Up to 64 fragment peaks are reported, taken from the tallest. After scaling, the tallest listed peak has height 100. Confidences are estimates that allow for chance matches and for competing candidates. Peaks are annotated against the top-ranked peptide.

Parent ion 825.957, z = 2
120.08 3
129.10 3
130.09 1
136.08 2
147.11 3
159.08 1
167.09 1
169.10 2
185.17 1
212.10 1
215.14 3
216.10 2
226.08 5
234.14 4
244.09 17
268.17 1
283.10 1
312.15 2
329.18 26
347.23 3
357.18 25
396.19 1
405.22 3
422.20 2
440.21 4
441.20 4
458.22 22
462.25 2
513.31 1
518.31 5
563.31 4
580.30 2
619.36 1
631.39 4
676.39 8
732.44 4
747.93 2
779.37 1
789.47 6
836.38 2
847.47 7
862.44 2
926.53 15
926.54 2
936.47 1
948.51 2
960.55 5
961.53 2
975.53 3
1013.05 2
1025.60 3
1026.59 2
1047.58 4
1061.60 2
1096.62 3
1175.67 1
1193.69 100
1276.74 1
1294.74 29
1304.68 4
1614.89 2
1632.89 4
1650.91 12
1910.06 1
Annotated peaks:
* 129.10 = y_1-H2O
* 130.09 = y_1-NH3
* 147.11 = y_1
* 169.10 = int PA
* 215.14 = int IT
* 216.10 = a_2
* 226.08 = b_2-H2O
* 234.14 = y_2
* 244.09 = b_2
* 268.17 = int PAV
* 329.18 = a_3
* 347.23 = y_3
* 357.18 = b_3
* 405.22 = int PAVH
* 440.21 = b_4-H2O
* 441.20 = b_4-NH3
* 458.22 = b_4
* 462.25 = y_4
* 513.31 = y_9(2+)
* 518.31 = int PAVHI
* 563.31 = y_5
* 631.39 = int PAVHII
* 676.39 = y_6
* 789.47 = y_7
* 862.44 = b_8
* 926.53 = y_8
* 975.53 = b_9
* 1025.60 = y_9
* 1175.67 = y_11-H2O
* 1193.69 = y_11
* 1294.74 = y_12
* 1304.68 = b_12
* 1650.91 = p
First choice: [Formyl]-TNITPAVHIITDLSK - 0.85
Modifications: formylation on the N-terminus | Chemical formula: C73H123N19O24 | Monoisotopic mass: 1649.8988 Da | Explained intensity: 83% | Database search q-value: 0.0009 | Protein's organism: Flavobacterium johnsoniae | Observed mass: 1649.899 Da | Stretches of unproven order: T1-N2, P5-A6

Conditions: The sample analysed here came from Flavobacterium johnsoniae. Sample details: strain: CJ1827 (streptomycin-resistant derivative of ATCC 17061); material: cell lysate; medium: Casitone Yeast Extract (CYE); extract: anti-GFP co-immunoprecipitation after DSSO cross-linking. Proteolysis: trypsin. The experiment used Q Exactive Plus as its mass spectrometer. These are deconvoluted peaks, so an ion of higher charge, the precursor included, can appear at its 1+ m/z.